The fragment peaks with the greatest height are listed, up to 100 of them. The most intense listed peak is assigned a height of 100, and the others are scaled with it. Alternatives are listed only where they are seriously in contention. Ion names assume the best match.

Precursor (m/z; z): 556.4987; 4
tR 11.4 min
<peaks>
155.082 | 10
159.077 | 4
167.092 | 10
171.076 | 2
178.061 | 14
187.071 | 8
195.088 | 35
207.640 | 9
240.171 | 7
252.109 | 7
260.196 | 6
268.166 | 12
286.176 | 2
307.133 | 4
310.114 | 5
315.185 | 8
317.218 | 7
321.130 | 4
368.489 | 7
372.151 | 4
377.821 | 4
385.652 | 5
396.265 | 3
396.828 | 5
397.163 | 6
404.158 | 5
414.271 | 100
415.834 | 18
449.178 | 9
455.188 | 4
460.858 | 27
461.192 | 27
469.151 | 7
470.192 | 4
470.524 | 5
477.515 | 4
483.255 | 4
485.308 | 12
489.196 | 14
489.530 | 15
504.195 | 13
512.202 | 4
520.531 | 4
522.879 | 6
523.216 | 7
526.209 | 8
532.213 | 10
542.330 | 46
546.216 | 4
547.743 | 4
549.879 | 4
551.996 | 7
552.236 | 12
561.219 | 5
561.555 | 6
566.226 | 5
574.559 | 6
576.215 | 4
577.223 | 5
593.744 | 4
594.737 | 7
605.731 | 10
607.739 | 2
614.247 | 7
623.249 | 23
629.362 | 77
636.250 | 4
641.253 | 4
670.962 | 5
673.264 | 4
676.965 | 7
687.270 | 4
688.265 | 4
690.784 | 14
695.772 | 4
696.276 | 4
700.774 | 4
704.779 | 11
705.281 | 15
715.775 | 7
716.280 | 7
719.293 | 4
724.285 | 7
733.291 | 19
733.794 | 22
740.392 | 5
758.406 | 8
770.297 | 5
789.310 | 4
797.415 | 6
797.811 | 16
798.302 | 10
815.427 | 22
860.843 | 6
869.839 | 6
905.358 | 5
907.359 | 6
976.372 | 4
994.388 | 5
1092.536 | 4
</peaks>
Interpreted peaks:
260.196 y2
317.218 y3
414.271 y4
207.640 y4(2+)
485.308 y5
542.330 y6
629.362 y7
315.185 y7(2+)
758.406 y8
815.427 y9
1092.536 y12
676.965 y20(3+)
195.088 b2
252.109 b3
504.195 b5
641.253 b6
321.130 b6(2+)
770.297 b7
385.652 b7(2+)
907.359 b8
994.388 b9
566.226 b10(2+)
377.821 b10(3+)
594.737 b11(2+)
396.828 b11(3+)
623.249 b12(2+)
415.834 b12(3+)
704.779 b13(2+)
470.192 b13(3+)
733.291 b14(2+)
489.196 b14(3+)
797.811 b15(2+)
532.213 b15(3+)
561.219 b16(3+)
869.839 b17(2+)
905.358 b18(2+)
740.392 y8-18
797.415 y9-18
976.372 b9-18
614.247 b12-18(2+)
695.772 b13-18(2+)
724.285 b14-18(2+)
167.092 a2
551.996 precursor-18(4+)
552.236 precursor-17(4+)
155.082 internal PG
159.077 internal GE-28
187.071 internal GE
268.166 internal PGI
310.114 internal GHD
397.163 b11(3+) isotope
470.524 b13(3+) isotope
489.530 b14(3+) isotope
561.555 b16(3+) isotope
696.276 b13-18(2+) isotope
705.281 b13(2+) isotope
733.794 b14(2+) isotope
Proposed peptide: GHGHDHEHSHGGYGESGAPGIK
Chance of being right: 0.99
Runners-up: none in contention
Mods: none; Theoretical neutral mass: 2221.9638 Da; Precursor mass error: +0.9 ppm; Bond coverage: 18 of 21; Protein's organism: Homo sapiens; Observed mass: 2221.966 Da; Order taken from the database: G1-H2, H4-D5, I21-K22

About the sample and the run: The sample is from Homo sapiens. The sample was digested using trypsin. Fragmentation by HCD.